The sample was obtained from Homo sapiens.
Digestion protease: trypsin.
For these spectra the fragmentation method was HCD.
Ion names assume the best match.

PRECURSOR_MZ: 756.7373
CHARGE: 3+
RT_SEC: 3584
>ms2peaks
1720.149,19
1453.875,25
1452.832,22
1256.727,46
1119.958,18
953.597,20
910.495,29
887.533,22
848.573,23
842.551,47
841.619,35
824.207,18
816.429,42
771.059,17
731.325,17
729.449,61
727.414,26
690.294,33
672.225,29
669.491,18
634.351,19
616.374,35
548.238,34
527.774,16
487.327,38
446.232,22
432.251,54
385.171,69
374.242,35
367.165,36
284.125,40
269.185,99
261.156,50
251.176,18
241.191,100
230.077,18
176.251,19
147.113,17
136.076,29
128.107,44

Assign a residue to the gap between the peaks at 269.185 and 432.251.
They sit 163.066 apart, and that matches tyrosine (Y) (residue mass 163.063).

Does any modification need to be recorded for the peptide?
Yes. To be listed: acetylation on the N-terminus.

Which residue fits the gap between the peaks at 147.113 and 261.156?
Gap: 114.043 | Match: asparagine (N) | Residue mass: 114.043

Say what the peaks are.
a_1: 128.107
imm Y: 136.076
y_1: 147.113
int ND: 230.077
a_2: 241.191
b_2-H2O: 251.176
y_2: 261.156
b_2: 269.185
int PAD: 284.125
y_3: 374.242
b_3: 432.251
y_4: 487.327
y_5: 616.374
y_6: 729.449
b_7: 816.429
y_7: 842.551
y_17-NH3++: 910.495
y_13: 1452.832

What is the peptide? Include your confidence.
[+42.0106]-LLYPADTPVGNDQLLEILNK, confident, 99%

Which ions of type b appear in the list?
b2, b3 and b7.

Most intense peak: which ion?
Identity of m/z 241.191: a_2 - the first 2 residues (LL), charge 1+, minus CO.